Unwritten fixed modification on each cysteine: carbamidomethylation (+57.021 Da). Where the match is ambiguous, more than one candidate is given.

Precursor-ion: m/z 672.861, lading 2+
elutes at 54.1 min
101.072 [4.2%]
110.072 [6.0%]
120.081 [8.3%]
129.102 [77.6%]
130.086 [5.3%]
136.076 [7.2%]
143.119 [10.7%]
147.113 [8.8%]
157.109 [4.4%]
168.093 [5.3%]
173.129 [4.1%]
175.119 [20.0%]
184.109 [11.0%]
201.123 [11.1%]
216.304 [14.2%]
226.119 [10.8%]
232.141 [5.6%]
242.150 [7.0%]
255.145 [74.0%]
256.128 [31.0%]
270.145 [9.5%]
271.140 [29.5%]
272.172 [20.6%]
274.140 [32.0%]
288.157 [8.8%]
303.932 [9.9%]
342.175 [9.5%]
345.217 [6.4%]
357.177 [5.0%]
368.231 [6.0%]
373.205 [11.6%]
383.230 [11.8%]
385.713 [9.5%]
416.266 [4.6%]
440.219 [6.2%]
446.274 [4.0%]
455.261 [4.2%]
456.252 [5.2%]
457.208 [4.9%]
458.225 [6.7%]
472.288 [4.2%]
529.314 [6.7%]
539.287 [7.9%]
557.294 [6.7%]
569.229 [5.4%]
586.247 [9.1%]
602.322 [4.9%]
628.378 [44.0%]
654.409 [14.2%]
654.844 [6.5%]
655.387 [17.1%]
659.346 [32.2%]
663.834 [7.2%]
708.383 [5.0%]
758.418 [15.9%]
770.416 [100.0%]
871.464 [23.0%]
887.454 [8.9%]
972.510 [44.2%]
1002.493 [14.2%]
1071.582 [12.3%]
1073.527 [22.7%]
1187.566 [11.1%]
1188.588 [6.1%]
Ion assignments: y1 (175.119), y2 (232.141), y5 (529.314), y8 (770.416), y8^2+ (385.713), y9 (871.464), y10 (972.510), y11 (1071.582), b3 (274.140), b4 (373.205), y1-H2O (157.109), b3-H2O (256.128), b6-H2O (557.294), internal-TTPG (357.177), internal-PGSPSL (539.287)
Best hit: SSVVTTPGSPSLGR (99%)
PTMs: none | Share of listed intensity explained: 33% | Cleavages seen: 7 of 13 | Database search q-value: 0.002 | Source protein: Tensin-1 (Tns1, E9Q0S6) | Position in protein: 1415-1428 | Neutral mass: 1343.707 Da

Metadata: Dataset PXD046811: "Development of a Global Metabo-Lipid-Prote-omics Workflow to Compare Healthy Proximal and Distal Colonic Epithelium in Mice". The sample was sourced from Mus musculus. The sample: genotype: wild type; health: healthy. Proteolysis was carried out with trypsin. Instrument: Q Exactive HF-X; fragmentation: HCD.